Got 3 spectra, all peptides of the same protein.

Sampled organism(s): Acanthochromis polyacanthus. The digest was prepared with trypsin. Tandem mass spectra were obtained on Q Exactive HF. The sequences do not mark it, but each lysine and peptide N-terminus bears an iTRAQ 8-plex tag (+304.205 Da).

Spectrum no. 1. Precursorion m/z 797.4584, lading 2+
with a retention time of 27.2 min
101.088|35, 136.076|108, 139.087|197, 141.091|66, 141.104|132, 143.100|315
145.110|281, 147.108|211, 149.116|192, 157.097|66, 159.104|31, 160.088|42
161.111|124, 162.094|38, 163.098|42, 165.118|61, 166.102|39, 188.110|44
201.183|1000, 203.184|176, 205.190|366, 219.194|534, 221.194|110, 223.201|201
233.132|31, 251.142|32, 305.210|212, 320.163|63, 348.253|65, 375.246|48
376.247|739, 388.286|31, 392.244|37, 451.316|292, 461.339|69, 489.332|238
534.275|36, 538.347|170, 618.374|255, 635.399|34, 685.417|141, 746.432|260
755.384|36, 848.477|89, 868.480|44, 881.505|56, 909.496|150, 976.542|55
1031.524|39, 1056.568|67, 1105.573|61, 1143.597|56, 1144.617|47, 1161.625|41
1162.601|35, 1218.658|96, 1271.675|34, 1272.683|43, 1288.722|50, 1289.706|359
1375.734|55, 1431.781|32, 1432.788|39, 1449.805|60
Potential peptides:
1) ALEQYFSK: 99%
Fragment matches:
101.088|35 none, 136.076|108 imm. Y, 139.087|197 none, 141.091|66 none, 141.104|132 none, 143.100|315 none
145.110|281 none, 147.108|211 none, 149.116|192 none, 157.097|66 none, 159.104|31 none, 160.088|42 none
161.111|124 none, 162.094|38 none, 163.098|42 none, 165.118|61 none, 166.102|39 none, 188.110|44 none
201.183|1000 none, 203.184|176 none, 205.190|366 none, 219.194|534 none, 221.194|110 none, 223.201|201 none
233.132|31 none, 251.142|32 none, 305.210|212 tag ion, 320.163|63 none, 348.253|65 a1, 375.246|48 none
376.247|739 b1, 388.286|31 none, 392.244|37 none, 451.316|292 y1, 461.339|69 a2, 489.332|238 b2
534.275|36 none, 538.347|170 y2, 618.374|255 b3, 635.399|34 none, 685.417|141 y3, 746.432|260 b4
755.384|36 none, 848.477|89 y4, 868.480|44 none, 881.505|56 a5, 909.496|150 b5, 976.542|55 y5
1031.524|39 none, 1056.568|67 b6, 1105.573|61 y6, 1143.597|56 b7, 1144.617|47 none, 1161.625|41 none
1162.601|35 none, 1218.658|96 y7, 1271.675|34 none, 1272.683|43 none, 1288.722|50 none, 1289.706|359 none
1375.734|55 none, 1431.781|32 none, 1432.788|39 none, 1449.805|60 none

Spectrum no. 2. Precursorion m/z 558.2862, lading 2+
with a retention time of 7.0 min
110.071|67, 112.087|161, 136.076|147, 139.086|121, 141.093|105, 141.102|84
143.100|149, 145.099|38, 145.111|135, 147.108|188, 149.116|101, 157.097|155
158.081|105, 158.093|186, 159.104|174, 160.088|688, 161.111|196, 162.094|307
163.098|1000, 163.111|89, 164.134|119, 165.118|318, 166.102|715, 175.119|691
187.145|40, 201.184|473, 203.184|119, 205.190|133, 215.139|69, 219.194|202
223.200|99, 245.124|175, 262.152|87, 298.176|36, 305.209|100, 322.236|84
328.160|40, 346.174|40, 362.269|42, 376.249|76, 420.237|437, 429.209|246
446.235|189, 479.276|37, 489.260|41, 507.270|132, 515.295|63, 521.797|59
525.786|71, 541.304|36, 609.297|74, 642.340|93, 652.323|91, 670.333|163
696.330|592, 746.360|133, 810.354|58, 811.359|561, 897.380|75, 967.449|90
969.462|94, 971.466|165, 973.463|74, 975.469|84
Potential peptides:
1) DSYPSSR: 99%
Fragment matches:
110.071|67 none, 112.087|161 imm. R-NH3, 136.076|147 imm. Y, 139.086|121 none, 141.093|105 none, 141.102|84 none
143.100|149 none, 145.099|38 none, 145.111|135 none, 147.108|188 none, 149.116|101 none, 157.097|155 none
158.081|105 none, 158.093|186 y1-NH3, 159.104|174 none, 160.088|688 none, 161.111|196 none, 162.094|307 none
163.098|1000 none, 163.111|89 none, 164.134|119 none, 165.118|318 none, 166.102|715 none, 175.119|691 y1
187.145|40 none, 201.184|473 none, 203.184|119 none, 205.190|133 none, 215.139|69 none, 219.194|202 none
223.200|99 none, 245.124|175 y2-NH3, 262.152|87 y2, 298.176|36 none, 305.209|100 tag ion, 322.236|84 none
328.160|40 none, 346.174|40 none, 362.269|42 none, 376.249|76 none, 420.237|437 b1, 429.209|246 y4-NH3
446.235|189 y4, 479.276|37 a2, 489.260|41 b2-H2O, 507.270|132 b2, 515.295|63 none, 521.797|59 none
525.786|71 none, 541.304|36 none, 609.297|74 y5, 642.340|93 a3, 652.323|91 b3-H2O, 670.333|163 b3
696.330|592 y6, 746.360|133 none, 810.354|58 none, 811.359|561 none, 897.380|75 none, 967.449|90 none
969.462|94 none, 971.466|165 none, 973.463|74 none, 975.469|84 none

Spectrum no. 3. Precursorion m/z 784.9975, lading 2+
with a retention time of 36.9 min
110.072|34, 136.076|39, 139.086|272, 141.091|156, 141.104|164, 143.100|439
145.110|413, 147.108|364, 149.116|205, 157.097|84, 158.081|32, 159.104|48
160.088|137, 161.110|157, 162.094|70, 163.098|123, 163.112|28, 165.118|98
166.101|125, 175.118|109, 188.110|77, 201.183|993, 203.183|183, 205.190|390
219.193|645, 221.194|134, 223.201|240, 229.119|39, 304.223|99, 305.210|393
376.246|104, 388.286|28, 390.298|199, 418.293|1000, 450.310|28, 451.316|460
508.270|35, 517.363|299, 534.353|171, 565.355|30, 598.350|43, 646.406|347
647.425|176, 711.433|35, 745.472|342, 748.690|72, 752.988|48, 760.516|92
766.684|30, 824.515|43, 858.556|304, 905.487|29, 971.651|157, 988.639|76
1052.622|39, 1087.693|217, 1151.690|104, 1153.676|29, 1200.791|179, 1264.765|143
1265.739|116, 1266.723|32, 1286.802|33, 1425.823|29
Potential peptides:
1) IVEVLLM[Oxidation]K: 99%
Fragment matches:
110.072|34 none, 136.076|39 none, 139.086|272 none, 141.091|156 none, 141.104|164 none, 143.100|439 none
145.110|413 none, 147.108|364 none, 149.116|205 none, 157.097|84 none, 158.081|32 none, 159.104|48 none
160.088|137 none, 161.110|157 none, 162.094|70 none, 163.098|123 none, 163.112|28 none, 165.118|98 none
166.101|125 none, 175.118|109 none, 188.110|77 none, 201.183|993 none, 203.183|183 none, 205.190|390 none
219.193|645 none, 221.194|134 none, 223.201|240 none, 229.119|39 none, 304.223|99 none, 305.210|393 tag ion
376.246|104 none, 388.286|28 none, 390.298|199 a1, 418.293|1000 b1, 450.310|28 none, 451.316|460 y1
508.270|35 none, 517.363|299 b2, 534.353|171 y2-CH4SO, 565.355|30 none, 598.350|43 y2, 646.406|347 b3
647.425|176 none, 711.433|35 y3, 745.472|342 b4, 748.690|72 none, 752.988|48 none, 760.516|92 y4-CH4SO
766.684|30 none, 824.515|43 y4, 858.556|304 b5, 905.487|29 none, 971.651|157 none, 988.639|76 none
1052.622|39 y6, 1087.693|217 y7-CH4SO, 1151.690|104 y7, 1153.676|29 none, 1200.791|179 none, 1264.765|143 none
1265.739|116 none, 1266.723|32 none, 1286.802|33 none, 1425.823|29 none

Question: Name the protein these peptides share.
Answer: RNA binding motif protein X-linked (A0A3Q1ELW0).

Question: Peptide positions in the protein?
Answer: ALEQYFSK (23-30), IVEVLLMK (34-41), DSYPSSR (325-331).

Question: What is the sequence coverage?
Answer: 23 out of 390 residues (6%).